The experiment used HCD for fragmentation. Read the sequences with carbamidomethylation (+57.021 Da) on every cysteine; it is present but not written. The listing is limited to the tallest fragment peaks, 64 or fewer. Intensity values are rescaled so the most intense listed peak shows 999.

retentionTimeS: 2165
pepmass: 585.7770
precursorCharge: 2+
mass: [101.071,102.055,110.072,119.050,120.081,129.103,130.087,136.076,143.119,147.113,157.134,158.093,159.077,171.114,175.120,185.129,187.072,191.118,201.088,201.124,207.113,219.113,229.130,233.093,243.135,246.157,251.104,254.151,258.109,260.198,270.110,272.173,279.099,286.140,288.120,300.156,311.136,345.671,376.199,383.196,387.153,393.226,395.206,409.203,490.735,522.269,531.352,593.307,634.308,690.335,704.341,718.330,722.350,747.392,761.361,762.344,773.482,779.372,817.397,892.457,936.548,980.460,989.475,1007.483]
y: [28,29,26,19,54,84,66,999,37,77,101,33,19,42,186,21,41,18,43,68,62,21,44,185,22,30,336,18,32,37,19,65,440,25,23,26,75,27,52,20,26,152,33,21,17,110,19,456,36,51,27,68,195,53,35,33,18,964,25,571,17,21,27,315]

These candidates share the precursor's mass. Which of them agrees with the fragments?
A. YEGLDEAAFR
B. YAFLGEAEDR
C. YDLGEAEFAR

C, which is YDLGEAEFAR. Tally of matched b and y ions: 4 for A, 2 for B and 10 for C.

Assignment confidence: 0.99
What each peak is:
- 136.08: immonium Y
- 779.37: y7
- 892.46: y8
- 593.31: y5
- 279.10: b2
- 251.10: a2
- 1007.48: y9
- 722.35: y6
- 175.12: y1
- 393.23: y3
- 522.27: y4
- 120.08: immonium F
- 376.20: y3-NH3
- 229.13: y2-NH3
- 201.09: int. EA
- 171.11: int. LG
- 187.07: int. GE
- 143.12: int. LG-CO
- 761.36: y7-H2O
- 158.09: y1-NH3
- 762.34: y7-NH3
- 258.11: int. GEA
- 246.16: y2
- 102.06: immonium E
- 704.34: y6-H2O
- 989.48: y9-H2O
- 387.15: int. GEAE
- 300.16: int. LGE
- 286.14: int. DLG
- 219.11: int. FA
- 159.08: int. GE-CO
- 191.12: int. FA-CO